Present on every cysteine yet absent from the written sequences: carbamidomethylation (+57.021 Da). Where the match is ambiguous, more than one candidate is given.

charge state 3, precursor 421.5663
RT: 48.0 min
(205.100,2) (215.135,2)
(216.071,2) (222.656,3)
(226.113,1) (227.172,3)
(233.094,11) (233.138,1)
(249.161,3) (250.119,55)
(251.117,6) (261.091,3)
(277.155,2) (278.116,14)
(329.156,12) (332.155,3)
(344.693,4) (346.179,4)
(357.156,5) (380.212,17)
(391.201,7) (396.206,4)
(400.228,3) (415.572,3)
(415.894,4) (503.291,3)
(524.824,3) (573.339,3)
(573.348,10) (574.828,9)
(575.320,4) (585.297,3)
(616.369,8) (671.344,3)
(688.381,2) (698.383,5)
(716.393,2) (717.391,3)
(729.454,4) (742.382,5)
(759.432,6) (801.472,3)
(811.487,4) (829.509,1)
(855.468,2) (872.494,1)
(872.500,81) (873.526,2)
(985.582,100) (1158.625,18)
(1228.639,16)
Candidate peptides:
1) NYILADELRR [0.99]
Elemental formula: C55H91N17O17; Precursor mass error: -0.6 ppm; Backbone bonds with an ion: 7 of 9; Neutral mass: 1261.677 Da; Residues the ladder does not order: L8-R10
Fragment assignments: 222.66 = y3^2; 249.16 = int YI-28; 250.12 = a2; 261.09 = b2-17; 277.16 = int YI; 278.12 = b2; 344.69 = y5^2; 380.21 = y6^2; 391.20 = b3; 415.57 = p-18^3; 415.89 = p-17^3; 573.35 = y4; 574.83 = y9^2; 575.32 = b5; 671.34 = y5-17; 688.38 = y5; 742.38 = y6-17; 855.47 = y7-17; 872.49 = y7; 985.58 = y8

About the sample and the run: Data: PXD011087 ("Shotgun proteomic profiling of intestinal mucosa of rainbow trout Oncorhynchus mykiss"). Species of origin: Oncorhynchus mykiss. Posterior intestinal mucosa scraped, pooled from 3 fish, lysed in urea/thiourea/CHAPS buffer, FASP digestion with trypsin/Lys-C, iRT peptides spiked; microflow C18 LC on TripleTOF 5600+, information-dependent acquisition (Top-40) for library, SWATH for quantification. Recorded for this sample: material: posterior intestinal mucosa; treatment: mock exposure (sterile tryptic soya broth); time: 3 days post exposure; extract: FASP tryptic digest. Enzymatic digestion was performed using trypsin. MS used: TripleTOF 5600.